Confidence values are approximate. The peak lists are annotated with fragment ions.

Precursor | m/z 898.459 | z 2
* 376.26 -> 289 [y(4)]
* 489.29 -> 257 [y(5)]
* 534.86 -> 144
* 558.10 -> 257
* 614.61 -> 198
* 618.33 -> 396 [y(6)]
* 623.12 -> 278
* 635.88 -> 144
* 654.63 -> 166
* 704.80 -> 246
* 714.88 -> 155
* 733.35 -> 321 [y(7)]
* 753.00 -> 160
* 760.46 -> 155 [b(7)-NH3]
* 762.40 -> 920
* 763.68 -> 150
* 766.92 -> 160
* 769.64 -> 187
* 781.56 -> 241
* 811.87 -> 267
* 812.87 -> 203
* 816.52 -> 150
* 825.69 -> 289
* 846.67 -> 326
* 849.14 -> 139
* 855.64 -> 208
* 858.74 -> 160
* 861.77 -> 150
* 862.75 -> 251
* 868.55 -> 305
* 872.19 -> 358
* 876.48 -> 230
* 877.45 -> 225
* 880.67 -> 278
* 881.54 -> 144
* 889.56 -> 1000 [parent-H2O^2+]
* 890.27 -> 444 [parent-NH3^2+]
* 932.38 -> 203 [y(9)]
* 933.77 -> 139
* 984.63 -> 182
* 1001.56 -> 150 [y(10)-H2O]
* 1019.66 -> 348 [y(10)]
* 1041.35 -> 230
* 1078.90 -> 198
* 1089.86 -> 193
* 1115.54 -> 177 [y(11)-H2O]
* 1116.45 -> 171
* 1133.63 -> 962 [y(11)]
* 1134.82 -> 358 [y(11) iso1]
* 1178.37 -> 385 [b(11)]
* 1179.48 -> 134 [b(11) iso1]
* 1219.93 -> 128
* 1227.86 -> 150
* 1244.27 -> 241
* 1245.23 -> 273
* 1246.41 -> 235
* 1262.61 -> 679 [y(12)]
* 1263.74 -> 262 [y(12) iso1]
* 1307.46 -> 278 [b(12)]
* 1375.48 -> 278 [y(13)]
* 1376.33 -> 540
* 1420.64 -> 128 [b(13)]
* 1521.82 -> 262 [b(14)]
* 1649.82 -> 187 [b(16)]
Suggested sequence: SSVFLENSAKDEITGAK
Certainty: very high, 99%
Mods: none | Molecular formula: C77H126N20O29 | Cleavages seen: 11 of 16 | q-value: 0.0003

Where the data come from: The study's record names Bathymodiolus thermophilus and Bathymodiolus azoricus. Experimental condition: material: gill tissue. The proteins underwent trypsin digestion. Fragment masses are of low resolution, good to about 0.5 m/z.